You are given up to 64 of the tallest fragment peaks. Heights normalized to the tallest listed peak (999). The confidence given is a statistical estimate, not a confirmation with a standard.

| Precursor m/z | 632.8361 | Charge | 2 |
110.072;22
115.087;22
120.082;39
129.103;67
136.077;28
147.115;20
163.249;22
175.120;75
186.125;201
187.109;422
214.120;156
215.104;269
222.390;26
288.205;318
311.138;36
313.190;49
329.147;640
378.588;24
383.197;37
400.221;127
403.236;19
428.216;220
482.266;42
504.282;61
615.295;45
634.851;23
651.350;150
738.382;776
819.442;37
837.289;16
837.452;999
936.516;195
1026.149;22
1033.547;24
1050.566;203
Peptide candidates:
1. DVNVVSFTDLR	near certain
PTMs: none
Formula: C55H89N15O19
Protein: Proline--tRNA ligase (proS, A0A4P6HQB2)
Residues: 374-384
Observed mass: 1263.658 Da
Interpreted peaks:
120.082,imm F
175.120,y1
186.125,int VN-28
187.109,a2
214.120,int VN
215.104,b2
288.205,y2
311.138,b3-18
313.190,int VNV
329.147,b3
400.221,a4
403.236,y3
428.216,b4
504.282,y4
651.350,y5
738.382,y6
819.442,y7-18
837.452,y7
936.516,y8
1033.547,y9-17
1050.566,y9

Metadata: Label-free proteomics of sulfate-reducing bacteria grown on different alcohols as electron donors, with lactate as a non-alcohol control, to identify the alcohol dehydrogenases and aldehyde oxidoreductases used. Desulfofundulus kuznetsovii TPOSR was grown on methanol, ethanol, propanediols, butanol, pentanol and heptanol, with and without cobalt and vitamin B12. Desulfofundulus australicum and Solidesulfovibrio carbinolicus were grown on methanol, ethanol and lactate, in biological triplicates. Conditions of this sample: material: cells; genotype: wild type; treatment: electron donor: ethanol; dose: 20 mM; medium: sulfate basal medium with cobalt and vitamin B12; time: mid-exponential phase. enzyme=trypsin. Fragment spectra were generated by HCD and measured on Orbitrap Exploris 480.